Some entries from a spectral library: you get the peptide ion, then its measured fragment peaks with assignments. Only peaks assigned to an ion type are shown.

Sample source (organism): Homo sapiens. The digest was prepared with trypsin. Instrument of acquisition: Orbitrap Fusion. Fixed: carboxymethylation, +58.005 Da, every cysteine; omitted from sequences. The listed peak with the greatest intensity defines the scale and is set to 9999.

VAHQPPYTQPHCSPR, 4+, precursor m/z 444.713
BEGIN PEAKS
mz 110.071 intensity 3703 [imm. H]
mz 136.075 intensity 2319 [imm. Y]
mz 143.117 intensity 1335 [a2]
mz 175.119 intensity 1991 [y1]
mz 308.173 intensity 2024 [b3]
mz 329.143 intensity 2271 [y5(2+)]
mz 337.163 intensity 2431 [internal AHQ]
mz 359.205 intensity 1526 [y3]
mz 377.671 intensity 2687 [y6(2+)]
mz 433.189 intensity 1080 [y7-NH3(2+)]
mz 436.233 intensity 3041 [b4]
mz 520.221 intensity 3215 [y4]
mz 533.283 intensity 1118 [b5]
mz 622.283 intensity 1018 [y10(2+)]
mz 657.282 intensity 1887 [y5]
mz 670.812 intensity 2237 [y11(2+)]
mz 671.312 intensity 2766 [y11(2+) 13C]
mz 754.335 intensity 9999 [y6]
mz 776.373 intensity 1124 [b7-NH3]
mz 865.365 intensity 919 [y7-NH3]
mz 983.445 intensity 1542 [y8]
END PEAKS
Chance of being right: 99%